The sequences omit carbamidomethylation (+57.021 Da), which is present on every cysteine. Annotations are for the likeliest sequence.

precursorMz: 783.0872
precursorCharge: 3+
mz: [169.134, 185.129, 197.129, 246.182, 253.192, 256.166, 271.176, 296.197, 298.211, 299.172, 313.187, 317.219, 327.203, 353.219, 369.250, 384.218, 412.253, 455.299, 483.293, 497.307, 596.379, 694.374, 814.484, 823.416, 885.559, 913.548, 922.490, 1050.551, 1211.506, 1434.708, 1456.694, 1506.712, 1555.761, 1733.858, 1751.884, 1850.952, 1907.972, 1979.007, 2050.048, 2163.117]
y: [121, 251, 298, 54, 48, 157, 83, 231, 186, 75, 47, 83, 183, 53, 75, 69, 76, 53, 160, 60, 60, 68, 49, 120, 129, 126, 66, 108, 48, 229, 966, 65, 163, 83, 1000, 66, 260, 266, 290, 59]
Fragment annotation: y2 +VK (246.182); y3 +A (317.219); y6 +TFE (694.374); y7 +E (823.416); y8 +V (922.490); y10 +GA (1050.551); y14 (1456.694); y15 +V (1555.761); y17 +PV (1751.884); y18 +V (1850.952); y19 +G (1907.972); y20 +A (1979.007); y21 +A (2050.048); y22 +I (2163.117); b2 +LA (185.129); b3 +I (298.211); b4 +A (369.250); b6 +AG (497.307); b7 +V (596.379); y17-H2O (1733.858); internal VP-CO (169.134); internal VP (197.129); internal AIA (256.166); internal VPV (296.197); internal AAGV (299.172); internal IAAG (313.187); internal AIAA (327.203); internal GVPV (353.219)
Potential peptides:
- LAIAAGVPVVPGTEGAVETFEAVK, carrying a sodium ion in place of a proton (+21.982 Da) at an undetermined site (confidence 0.90)
Organism: Sordaria macrospora
Precursor neutral mass: 2346.240 Da

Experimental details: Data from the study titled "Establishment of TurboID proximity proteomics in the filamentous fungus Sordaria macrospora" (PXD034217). The sample was prepared from Sordaria macrospora. Sample details: material: mycelium; medium: Sordaria Westergaard's medium with 50 nM biotin and 40 mg/L arginine; time: 4 days growth; treatment: biotin boost 10 µM, 30 min; extract: biotin affinity purification (Strep-Tactin). The digest was prepared with trypsin. The instrument used was Q Exactive HF. These are deconvoluted peaks, so an ion of higher charge, the precursor included, can appear at its 1+ m/z.